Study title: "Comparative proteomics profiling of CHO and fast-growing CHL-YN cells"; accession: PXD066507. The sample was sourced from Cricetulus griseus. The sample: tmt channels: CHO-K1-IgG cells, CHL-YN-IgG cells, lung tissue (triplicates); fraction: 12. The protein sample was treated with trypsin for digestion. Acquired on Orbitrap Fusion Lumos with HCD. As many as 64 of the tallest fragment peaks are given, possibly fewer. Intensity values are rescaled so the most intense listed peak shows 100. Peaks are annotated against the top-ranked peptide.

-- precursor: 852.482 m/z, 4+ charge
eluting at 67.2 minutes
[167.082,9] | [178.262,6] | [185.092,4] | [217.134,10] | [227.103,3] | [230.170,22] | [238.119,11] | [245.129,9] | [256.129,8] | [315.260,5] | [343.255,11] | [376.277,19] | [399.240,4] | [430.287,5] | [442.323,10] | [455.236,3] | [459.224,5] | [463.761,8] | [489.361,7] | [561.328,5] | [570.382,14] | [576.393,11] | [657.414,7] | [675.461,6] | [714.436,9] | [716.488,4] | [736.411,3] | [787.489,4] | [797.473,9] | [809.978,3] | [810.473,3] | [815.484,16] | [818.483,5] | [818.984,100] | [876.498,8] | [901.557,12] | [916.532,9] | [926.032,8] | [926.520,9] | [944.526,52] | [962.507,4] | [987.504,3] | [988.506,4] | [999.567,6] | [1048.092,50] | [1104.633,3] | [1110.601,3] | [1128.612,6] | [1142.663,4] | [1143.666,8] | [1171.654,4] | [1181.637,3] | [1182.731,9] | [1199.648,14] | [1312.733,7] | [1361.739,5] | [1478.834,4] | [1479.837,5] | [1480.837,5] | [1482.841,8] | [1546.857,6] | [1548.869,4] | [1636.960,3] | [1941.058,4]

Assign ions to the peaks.
376.277 is y1 | 489.361 is y2 | 576.393 is y3 | 675.461 is y4 | 901.557 is y6 | 1182.731 is y9 | 1636.960 is y13 | 818.984 is y13 2+ | 876.498 is y14 2+ | 926.032 is y15 2+ | 999.567 is y16 2+ | 1048.092 is y17 2+ | 1104.633 is y18 2+ | 343.255 is b1 | 442.323 is b2 | 570.382 is b3 | 657.414 is b4 | 714.436 is b5 | 815.484 is b6 | 944.526 is b7 | 1128.612 is b9 | 1199.648 is b10 | 1312.733 is b11 | 809.978 is y13-H2O 2+ | 810.473 is y13-NH3 2+ | 797.473 is b6-H2O | 926.520 is b7-H2O | 1110.601 is b9-H2O | 1181.637 is b10-H2O | 315.260 is a1 | 787.489 is a6 | 916.532 is a7 | 1171.654 is a10 | 167.082 is int PS-H2O | 185.092 is int PS | 217.134 is int PF-CO | 227.103 is int EP | 238.119 is int PSA-H2O | 245.129 is int PF | 256.129 is int PSA | 455.236 is int PNSR | 459.224 is int PFVD | 230.170 is cleaved tag

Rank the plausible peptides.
{"[+229.1629]-LVQSGTEPSALPFVDPNSRPLAPEVSIK[+229.1629]": "99%"}

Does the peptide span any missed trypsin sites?
Missed cleavages: none.

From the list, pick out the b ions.
b1, b2, b3, b4, b5, b6, b7, b9, b10 and b11.

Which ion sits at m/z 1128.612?
m/z 1128.612 represents b9, namely the first 9 residues (LVQSGTEPS), charge 1+.

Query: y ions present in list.
y1, y2, y3, y4, y6, y9, y13, y14, y15, y16, y17 and y18.